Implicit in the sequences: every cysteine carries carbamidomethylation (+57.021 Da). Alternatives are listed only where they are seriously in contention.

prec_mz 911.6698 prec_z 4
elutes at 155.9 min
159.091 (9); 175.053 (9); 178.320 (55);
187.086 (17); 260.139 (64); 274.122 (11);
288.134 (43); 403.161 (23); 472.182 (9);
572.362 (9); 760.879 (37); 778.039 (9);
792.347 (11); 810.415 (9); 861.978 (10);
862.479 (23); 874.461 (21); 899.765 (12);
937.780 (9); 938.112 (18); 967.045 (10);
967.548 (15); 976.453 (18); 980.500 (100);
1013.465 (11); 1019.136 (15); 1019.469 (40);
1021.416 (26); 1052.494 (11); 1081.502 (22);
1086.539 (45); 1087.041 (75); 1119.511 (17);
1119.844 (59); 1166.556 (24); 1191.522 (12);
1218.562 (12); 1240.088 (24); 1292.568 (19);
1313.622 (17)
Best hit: TWDSVEDNAFFCPDPDKVPELEAYMDQLRR
ID confidence: highly likely, 90%
Monoisotopic mass: 3642.6395 Da; Precursor error: +2.9 ppm; Cleavages seen: 14 of 29; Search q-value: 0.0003; Order taken from the database: T1-W2, S4-V5, E6-D7, P13-D14, P15-D16, P19-D26, Q27-R30
Fragment ions:
159.091 (9) "W immonium"; 175.053 (9) "?"; 178.320 (55) "?";
187.086 (17) "?"; 260.139 (64) "a2"; 274.122 (11) "?";
288.134 (43) "b2"; 403.161 (23) "b3"; 472.182 (9) "b4-H2O";
572.362 (9) "y4"; 760.879 (37) "y12++"; 778.039 (9) "y19+++";
792.347 (11) "?"; 810.415 (9) "y13++"; 861.978 (10) "?";
862.479 (23) "?"; 874.461 (21) "y14++"; 899.765 (12) "y22+++";
937.780 (9) "y23+++"; 938.112 (18) "y23+++ M+1"; 967.045 (10) "?";
967.548 (15) "?"; 976.453 (18) "?"; 980.500 (100) "y16++";
1013.465 (11) "?"; 1019.136 (15) "y25+++"; 1019.469 (40) "y25+++ M+1";
1021.416 (26) "?"; 1052.494 (11) "?"; 1081.502 (22) "?";
1086.539 (45) "y18++"; 1087.041 (75) "y18++ M+1"; 1119.511 (17) "y28+++";
1119.844 (59) "y28+++ M+1"; 1166.556 (24) "y19++"; 1191.522 (12) "?";
1218.562 (12) "?"; 1240.088 (24) "y20++"; 1292.568 (19) "?";
1313.622 (17) "y21++"

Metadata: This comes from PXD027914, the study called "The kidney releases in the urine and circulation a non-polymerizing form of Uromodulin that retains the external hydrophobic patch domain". Enzyme: trypsin. Dissociation method: HCD.